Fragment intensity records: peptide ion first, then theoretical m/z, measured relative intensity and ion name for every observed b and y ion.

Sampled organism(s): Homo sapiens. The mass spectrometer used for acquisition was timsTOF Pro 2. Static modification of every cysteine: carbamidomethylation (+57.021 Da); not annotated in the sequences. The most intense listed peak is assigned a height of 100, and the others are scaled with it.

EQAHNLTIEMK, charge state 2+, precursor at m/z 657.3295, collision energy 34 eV
407.196 100 y3
580.247 43 b5
621.328 60 y5
693.331 13 b6
734.412 28 y6
794.379 43 b7
848.455 52 y7
907.463 54 b8
985.514 72 y8
1036.506 36 b9
1056.551 44 y9

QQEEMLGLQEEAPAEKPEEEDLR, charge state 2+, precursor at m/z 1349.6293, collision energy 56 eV
515.210 97 b4
887.411 28 y7
1015.505 77 y8
1312.638 79 y11
1315.583 100 b11

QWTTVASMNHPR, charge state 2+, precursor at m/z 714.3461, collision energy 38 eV
654.314 57 y5
741.346 54 y6
812.383 79 y7
911.452 100 y8
1012.499 60 y9

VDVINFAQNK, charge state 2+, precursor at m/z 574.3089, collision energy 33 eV
314.171 57 b3
389.214 53 y3
427.255 43 b4
460.251 88 y4
541.298 38 b5
607.320 42 y5
721.363 100 y6
834.447 43 y7
933.515 79 y8
1001.505 36 b9
1048.542 46 y9

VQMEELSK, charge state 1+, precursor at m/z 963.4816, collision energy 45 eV
347.229 100 y3
476.271 59 y4
605.314 78 y5
617.260 38 b5
730.344 54 b6
736.355 51 y6
864.413 38 y7

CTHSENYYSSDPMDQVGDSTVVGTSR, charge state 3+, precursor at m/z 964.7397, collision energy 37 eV
363.199 74 y3
420.220 52 y4
519.289 50 y5
719.405 75 y7
729.262 70 b6
774.870 80 y15++
806.437 51 y8
892.325 69 b7
908.333 88 b15++
921.464 63 y9
957.867 100 b16++
978.485 83 y10
1055.389 53 b8
1320.639 49 y13
1344.480 68 b11